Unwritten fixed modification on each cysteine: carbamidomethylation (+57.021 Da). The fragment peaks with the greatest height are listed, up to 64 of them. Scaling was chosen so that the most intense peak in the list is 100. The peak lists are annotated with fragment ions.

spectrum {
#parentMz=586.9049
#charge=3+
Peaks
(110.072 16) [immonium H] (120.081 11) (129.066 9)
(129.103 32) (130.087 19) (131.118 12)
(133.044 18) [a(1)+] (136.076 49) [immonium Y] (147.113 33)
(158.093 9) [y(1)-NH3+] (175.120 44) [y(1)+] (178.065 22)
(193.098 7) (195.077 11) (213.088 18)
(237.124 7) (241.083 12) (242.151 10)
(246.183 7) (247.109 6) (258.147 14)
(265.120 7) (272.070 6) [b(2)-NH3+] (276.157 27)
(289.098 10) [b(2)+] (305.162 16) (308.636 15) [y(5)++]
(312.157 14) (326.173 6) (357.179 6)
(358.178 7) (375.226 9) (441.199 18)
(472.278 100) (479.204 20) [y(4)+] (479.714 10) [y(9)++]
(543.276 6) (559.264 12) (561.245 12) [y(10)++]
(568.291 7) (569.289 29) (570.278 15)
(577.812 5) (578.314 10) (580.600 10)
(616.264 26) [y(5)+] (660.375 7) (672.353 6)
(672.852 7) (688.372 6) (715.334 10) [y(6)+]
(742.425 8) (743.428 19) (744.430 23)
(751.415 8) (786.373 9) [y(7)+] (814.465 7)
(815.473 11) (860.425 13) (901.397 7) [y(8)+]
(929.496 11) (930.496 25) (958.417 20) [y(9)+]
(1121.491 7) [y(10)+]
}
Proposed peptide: CQEGYYGN[Deamidated]AVHGSCR
Match confidence: 0.99
Next best: -
PTMs: deamidation on N8
Chemical formula: C71H103N23O26S2
Precursor mass error: +2.4 ppm
Bonds covered: 9 of 14
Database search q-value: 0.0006
From protein: Laminin subunit alpha-3 (LAMA3, Q16787)
Precursor neutral mass: 1757.693 Da

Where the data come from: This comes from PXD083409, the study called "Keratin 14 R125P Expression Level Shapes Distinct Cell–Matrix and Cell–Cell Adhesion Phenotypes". Source species: Homo sapiens. The sample: material: integrin adhesion complexes from keratinocytes; time: 72 h culture; extract: DTBP-crosslinked integrin adhesion complex isolation, in-gel trypsin digestion. Digest: trypsin. Spectrometer: Q Exactive HF.